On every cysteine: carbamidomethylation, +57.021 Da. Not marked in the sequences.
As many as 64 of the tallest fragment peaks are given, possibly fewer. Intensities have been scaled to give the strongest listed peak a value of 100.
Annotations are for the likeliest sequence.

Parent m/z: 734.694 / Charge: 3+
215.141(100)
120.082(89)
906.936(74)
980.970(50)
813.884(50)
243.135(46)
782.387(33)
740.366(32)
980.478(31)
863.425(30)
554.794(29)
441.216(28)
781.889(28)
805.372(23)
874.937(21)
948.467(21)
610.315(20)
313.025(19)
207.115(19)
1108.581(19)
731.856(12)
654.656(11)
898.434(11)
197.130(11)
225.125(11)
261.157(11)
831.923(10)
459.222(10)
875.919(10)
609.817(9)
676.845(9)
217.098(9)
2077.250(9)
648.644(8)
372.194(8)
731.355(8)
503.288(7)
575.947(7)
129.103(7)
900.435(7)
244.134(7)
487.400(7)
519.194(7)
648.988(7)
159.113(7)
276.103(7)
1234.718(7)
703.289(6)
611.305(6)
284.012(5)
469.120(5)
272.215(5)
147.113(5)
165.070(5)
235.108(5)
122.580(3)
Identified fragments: y1 147.113; y2 261.157; y4 503.288; y9 1108.581; y9++ 554.794; y12++ 740.366; y13++ 813.884; y14++ 863.425; y15++ 906.936; y16++ 980.478; b2 243.135; y1-H2O 129.103; y2-NH3 244.134; y10-H2O++ 609.817; y10-NH3++ 610.315; y12-H2O++ 731.355; y12-NH3++ 731.856; y13-CH4SO++ 781.889; y13-NH3++ 805.372; y15-CH4SO++ 874.937; y15-NH3++ 898.434; y16-CH4SO++ 948.467; b2-H2O 225.125; b3-H2O 372.194; b4-H2O 459.222; a2 215.141; FS-CO internal 207.115; FS-H2O internal 217.098; FS internal 235.108; M[+15.9949]Q internal 276.103; M[+15.9949]QDQ internal 519.194; imm F 120.082; y13-CH4SO++ M+1 782.387
Sequence: ELFSVM[+15.9949]QDQPNHEKELNK (confidence 99%)
Elemental formula: C94H148N26O33S; Theoretical neutral mass: 2201.0423 Da; Matched intensity: 77%; Backbone bonds with an ion: 9 of 17; From protein: Deuterosome assembly protein 1 (DEUP1, Q05D60); Neutral mass: 2201.060 Da; Residues the ladder does not order: E1-L2, Q7-Q9, P10-K14, E15-L16

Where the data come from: Taxonomy: Homo sapiens. The protein sample was treated with trypsin for digestion. MS/MS fragmentation: HCD.